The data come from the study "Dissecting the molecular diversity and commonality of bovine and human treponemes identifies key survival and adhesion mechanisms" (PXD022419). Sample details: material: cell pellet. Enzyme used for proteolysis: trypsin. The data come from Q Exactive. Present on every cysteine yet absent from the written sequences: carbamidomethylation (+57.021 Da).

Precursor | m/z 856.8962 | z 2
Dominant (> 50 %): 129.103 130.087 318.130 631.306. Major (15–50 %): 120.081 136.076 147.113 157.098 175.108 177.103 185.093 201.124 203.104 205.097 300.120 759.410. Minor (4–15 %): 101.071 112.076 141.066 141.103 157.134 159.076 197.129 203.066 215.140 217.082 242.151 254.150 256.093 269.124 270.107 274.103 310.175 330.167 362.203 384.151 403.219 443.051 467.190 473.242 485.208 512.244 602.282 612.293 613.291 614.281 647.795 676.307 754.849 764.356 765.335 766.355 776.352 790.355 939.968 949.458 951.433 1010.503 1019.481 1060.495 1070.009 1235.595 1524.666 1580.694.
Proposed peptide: GFSDAGTQALYEYYK [0.99]
Chemical formula: C79H109N17O26
Calculated monoisotopic mass: 1711.7730 Da
Explained intensity: 35%
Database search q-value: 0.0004
Order taken from the database: G1-F2, S3-A5, G6-Q8, A9-Y11
Fragment assignments: {"y1-H2O": 129.103, "y1-NH3": 130.087, "immonium F": 120.081, "a2": 177.103, "y1": 147.113, "immonium Y": 136.076, "b2": 205.097, "y2": 310.175, "int(SDA-H2O)": 256.093, "int(SDA)": 274.103, "y10": 1235.595, "y7": 949.458, "y3": 473.242, "y4": 602.282, "y8-NH3": 1060.495, "immonium Q": 101.071, "y13(2+)": 754.849}